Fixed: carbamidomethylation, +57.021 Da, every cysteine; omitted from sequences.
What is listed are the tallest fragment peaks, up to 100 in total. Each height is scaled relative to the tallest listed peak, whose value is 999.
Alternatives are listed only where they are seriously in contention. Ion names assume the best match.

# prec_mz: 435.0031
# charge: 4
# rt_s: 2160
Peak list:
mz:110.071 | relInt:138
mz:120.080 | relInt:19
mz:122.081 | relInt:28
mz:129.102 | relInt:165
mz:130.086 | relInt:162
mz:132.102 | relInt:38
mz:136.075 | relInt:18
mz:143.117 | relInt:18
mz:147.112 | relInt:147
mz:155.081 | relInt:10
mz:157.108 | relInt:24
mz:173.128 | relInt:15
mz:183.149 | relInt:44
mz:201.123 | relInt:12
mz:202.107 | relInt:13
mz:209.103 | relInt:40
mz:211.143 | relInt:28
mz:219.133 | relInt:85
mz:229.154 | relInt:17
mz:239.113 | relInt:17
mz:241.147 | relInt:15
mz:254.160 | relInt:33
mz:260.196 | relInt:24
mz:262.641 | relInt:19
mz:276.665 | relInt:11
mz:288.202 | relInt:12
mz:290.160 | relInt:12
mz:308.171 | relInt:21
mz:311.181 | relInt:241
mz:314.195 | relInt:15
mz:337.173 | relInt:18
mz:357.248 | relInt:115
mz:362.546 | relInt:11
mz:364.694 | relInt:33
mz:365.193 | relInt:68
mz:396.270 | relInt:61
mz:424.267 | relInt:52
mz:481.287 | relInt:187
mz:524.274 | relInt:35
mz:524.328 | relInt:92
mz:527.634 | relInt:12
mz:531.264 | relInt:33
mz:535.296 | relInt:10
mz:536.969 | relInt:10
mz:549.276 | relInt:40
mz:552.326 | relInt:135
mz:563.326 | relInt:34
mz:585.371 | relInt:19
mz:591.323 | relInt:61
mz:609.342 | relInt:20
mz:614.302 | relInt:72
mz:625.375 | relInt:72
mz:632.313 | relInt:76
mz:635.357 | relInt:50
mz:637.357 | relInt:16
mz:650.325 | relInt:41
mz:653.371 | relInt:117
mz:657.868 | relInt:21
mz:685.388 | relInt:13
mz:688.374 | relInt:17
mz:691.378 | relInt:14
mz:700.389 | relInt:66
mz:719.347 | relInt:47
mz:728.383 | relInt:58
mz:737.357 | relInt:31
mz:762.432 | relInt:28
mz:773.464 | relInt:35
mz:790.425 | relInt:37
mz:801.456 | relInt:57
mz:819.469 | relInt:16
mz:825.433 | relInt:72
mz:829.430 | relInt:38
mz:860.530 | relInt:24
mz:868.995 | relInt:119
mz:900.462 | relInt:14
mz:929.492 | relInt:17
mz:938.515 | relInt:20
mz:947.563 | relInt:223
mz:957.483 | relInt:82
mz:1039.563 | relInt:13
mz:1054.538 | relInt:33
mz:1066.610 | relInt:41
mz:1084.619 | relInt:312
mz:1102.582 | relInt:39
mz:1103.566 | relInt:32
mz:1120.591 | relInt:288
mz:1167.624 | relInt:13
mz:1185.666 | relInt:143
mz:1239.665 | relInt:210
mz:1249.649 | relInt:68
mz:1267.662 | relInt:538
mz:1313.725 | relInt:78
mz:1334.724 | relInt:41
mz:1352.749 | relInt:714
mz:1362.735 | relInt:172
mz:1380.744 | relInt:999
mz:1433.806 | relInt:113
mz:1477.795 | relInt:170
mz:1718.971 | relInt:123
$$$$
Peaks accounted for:
  110.071 imm(H)
  120.080 imm(F)
  129.102 y(1)-H2O
  130.086 y(1)-NH3
  147.112 y(1)
  155.081 int. PG
  183.149 int. IP-CO
  211.143 int. IP
  239.113 int. TH
  241.147 b(5)²⁺
  254.160 b(2)
  260.196 y(2)
  276.665 b(6)²⁺
  311.181 b(3)
  357.248 y(3)
  396.270 a(4)
  424.267 b(4)
  481.287 b(5)
  524.328 a(6)
  527.634 y(15)³⁺
  535.296 b(6)-NH3
  552.326 b(6)
  625.375 a(7)
  635.357 b(7)-H2O
  653.371 b(7)
  762.432 a(8)
  790.425 b(8)
  860.530 y(7)
  868.995 prec²⁺
  947.563 y(8)
  1066.610 y(9)-H2O
  1084.619 y(9)
  1102.582 b(11)-H2O
  1103.566 b(11)-NH3
  1120.591 b(11)
  1185.666 y(10)
  1239.665 a(12)
  1249.649 b(12)-H2O
  1267.662 b(12)
  1313.725 y(12)
  1352.749 a(13)
  1362.735 b(13)-H2O
  1380.744 b(13)
  1477.795 b(14)
Putative peptide: RPGIGATHSSRFIPLK [99%]
Modified residues: none
Precursor error: -0.7 ppm
Cleavages seen: 14 of 15
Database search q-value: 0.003

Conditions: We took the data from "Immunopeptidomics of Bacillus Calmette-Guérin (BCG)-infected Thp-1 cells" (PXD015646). Experimental condition: organism: Homo sapiens infected with Mycobacterium bovis BCG; strain: THP-1; material: macrophage-like cells (PMA-differentiated); treatment: infection with BCG-GFP; extract: HLA class I-bound peptides (W6/32 immunoprecipitation); fraction: pooled odd HPLC fractions. A protease was not used on the sample before the peptides were measured. For these measurements the instrument was Orbitrap Fusion Lumos.